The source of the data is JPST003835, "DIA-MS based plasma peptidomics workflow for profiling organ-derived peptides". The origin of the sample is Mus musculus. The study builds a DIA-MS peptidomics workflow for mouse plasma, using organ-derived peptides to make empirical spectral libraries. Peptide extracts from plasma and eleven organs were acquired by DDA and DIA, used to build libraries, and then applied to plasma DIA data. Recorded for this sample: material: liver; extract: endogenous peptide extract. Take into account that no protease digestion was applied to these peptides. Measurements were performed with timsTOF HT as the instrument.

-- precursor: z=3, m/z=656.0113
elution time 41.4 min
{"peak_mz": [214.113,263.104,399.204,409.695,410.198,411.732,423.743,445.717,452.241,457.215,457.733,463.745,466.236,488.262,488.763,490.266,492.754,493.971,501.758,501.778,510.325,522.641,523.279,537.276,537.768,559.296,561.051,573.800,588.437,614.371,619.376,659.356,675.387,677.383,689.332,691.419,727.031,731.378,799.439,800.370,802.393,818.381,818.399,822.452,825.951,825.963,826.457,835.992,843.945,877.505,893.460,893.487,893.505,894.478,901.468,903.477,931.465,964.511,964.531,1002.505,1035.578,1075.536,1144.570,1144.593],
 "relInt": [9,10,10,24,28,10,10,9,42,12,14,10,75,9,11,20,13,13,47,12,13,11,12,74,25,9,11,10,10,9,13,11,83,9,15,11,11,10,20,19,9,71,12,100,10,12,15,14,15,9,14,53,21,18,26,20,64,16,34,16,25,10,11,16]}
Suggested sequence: EAFREANLAAAFGKPINF, probability 90%
Calculated monoisotopic mass: 1965.0108 Da | Intensity explained: 57% | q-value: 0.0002 | Protein: Dihydrolipoyl dehydrogenase, mitochondrial (Dld, O08749) | Position in protein: 492-509 | Organism: Mus musculus | Neutral mass: 1965.012 Da | Stretches of unproven order: E1-N7, G13-K14, P15-I16, N17-F18
Peak identities: y2-NH3 263.104, b7^2+ 409.695, y7^2+ 411.732, b8^2+ 466.236, y4 490.266, b9-H2O^2+ 492.754, b9^2+ 501.758, b10^2+ 537.276, y6 675.387, b7-H2O 800.370, b7 818.381, y7 822.452, b16^2+ 843.945, y8 893.487, a8 903.477, b8 931.465, y9 964.531, b9 1002.505, y10 1035.578, b11 1144.570